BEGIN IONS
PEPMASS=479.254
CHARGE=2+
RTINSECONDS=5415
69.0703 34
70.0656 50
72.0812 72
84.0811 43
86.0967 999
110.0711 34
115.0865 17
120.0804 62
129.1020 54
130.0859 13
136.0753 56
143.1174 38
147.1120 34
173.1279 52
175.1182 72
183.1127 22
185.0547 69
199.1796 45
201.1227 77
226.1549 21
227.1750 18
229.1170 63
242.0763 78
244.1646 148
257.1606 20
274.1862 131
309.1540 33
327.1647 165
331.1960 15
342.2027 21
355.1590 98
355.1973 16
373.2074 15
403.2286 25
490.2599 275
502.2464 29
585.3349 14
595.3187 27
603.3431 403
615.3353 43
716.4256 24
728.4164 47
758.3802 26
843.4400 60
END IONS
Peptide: SN(-nh3)GIISEVR
Match probability: 75%
Runners-up: other, probability 25%
Measured neutral mass: 956.493 Da
Ion assignments: L/I immonium 86.0967 | y5 603.3431 | y4 490.2599 | a4 327.1647 | y2 274.1862 | b4 355.1590 | b3 242.0763 | int IS 201.1227 | y1 175.1182 | V immonium 72.0812 | b2 185.0547 | int EV 229.1170 | int IS-CO 173.1279 | int II-CO 199.1796 | y3 403.2286 | y6 716.4256 | int IS-H2O 183.1127 | y2-NH3 257.1606 | int II 227.1750 | y5-H2O 585.3349

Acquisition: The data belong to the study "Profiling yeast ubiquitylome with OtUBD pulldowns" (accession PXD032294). The sample material stems from Saccharomyces cerevisiae. The sample: material: whole cell lysate, affinity pulldown eluate; medium: YPD; time: mid-exponential phase. Proteins were subjected to digestion with trypsin. The data come from Q Exactive.